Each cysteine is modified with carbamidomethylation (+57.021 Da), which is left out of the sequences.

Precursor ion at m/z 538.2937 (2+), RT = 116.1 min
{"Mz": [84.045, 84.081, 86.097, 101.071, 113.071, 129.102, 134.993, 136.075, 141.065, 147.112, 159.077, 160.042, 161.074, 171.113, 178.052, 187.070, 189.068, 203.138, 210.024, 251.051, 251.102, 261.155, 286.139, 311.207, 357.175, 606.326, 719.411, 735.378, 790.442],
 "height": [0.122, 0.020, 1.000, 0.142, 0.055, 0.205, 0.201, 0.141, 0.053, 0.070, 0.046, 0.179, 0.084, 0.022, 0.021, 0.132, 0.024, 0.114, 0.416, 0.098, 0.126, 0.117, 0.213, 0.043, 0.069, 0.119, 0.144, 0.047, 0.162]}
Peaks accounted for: 86.097: imm. L/I | 286.139: b(3) | 129.102: y(1)-H2O | 790.442: y(7) | 719.411: y(6) | 187.070: b(2) | 606.326: y(5) | 261.155: y(2) | 147.112: y(1) | 357.175: b(4) | 159.077: a(2) | 171.113: internal-VA | 84.081: imm. K-NH3
Hits: {"ADVALTMINK": "high, 99%"}
PTMs: none | Monoisotopic mass: 1074.5743 Da | Explained intensity: 55% | Cleavages seen: 6 of 9 | Measured neutral mass: 1074.573 Da | Order not fixed by the main ion series: A1-D2, T6-I8

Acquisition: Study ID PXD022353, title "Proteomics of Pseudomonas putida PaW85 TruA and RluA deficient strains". Taxon: Pseudomonas putida KT2440. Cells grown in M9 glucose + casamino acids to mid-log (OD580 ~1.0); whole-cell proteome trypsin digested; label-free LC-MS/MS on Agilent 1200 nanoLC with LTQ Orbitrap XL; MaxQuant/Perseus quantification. Conditions of this sample: strain: PaW85 (KT2440 isogenic); material: whole cells; genotype: rluA deletion; medium: M9 glucose + casamino acids; time: mid-log phase. The peptides result from digestion with trypsin. The data come from LTQ Orbitrap XL.